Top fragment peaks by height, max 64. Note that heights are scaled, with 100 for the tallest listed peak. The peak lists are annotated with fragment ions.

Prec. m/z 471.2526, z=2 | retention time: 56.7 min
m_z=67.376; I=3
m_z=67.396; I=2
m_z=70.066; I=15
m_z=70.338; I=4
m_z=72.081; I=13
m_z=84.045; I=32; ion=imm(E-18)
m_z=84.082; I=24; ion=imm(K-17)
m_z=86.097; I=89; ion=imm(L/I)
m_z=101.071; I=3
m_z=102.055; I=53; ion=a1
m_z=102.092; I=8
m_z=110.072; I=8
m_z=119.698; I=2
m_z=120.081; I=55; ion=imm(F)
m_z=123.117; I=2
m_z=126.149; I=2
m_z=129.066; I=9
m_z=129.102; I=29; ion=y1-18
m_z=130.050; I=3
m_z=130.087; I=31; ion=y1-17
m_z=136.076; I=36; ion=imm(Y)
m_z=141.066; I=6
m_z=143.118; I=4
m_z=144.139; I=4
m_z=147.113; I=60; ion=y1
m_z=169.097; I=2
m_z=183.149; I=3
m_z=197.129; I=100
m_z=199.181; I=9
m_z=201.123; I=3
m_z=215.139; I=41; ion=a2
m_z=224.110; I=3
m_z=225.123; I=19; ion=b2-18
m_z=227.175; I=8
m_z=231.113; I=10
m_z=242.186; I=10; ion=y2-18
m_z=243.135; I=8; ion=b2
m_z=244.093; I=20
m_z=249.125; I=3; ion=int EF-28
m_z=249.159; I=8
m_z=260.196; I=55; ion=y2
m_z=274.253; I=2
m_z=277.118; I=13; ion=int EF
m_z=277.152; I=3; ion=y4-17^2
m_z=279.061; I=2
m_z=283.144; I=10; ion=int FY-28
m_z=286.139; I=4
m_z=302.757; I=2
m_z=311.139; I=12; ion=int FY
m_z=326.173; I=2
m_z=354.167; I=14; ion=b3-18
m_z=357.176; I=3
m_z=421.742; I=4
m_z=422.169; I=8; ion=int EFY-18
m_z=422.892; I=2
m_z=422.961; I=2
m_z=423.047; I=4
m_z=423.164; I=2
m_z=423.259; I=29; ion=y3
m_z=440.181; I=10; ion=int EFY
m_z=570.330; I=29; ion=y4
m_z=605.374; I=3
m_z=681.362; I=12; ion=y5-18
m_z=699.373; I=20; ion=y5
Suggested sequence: ELEFYLK
Assignment confidence: near certain
Alternatives: none
PTMs: none
Molecular formula: C46H68N8O13
Monoisotopic mass: 940.4906 Da
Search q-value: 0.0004
Protein match: Small ribosomal subunit protein eS8 (RpS8, Q8MLY8)
Position in protein: 196-202
Measured neutral mass: 940.491 Da
Residues the ladder does not order: E1-L2

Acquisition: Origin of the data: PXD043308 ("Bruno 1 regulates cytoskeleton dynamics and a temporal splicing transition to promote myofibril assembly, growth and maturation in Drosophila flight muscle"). The sample is from Drosophila melanogaster. The sample: material: flight muscle. Proteins were cut into peptides with trypsin. Instrument: Q Exactive HF (fragmentation by HCD).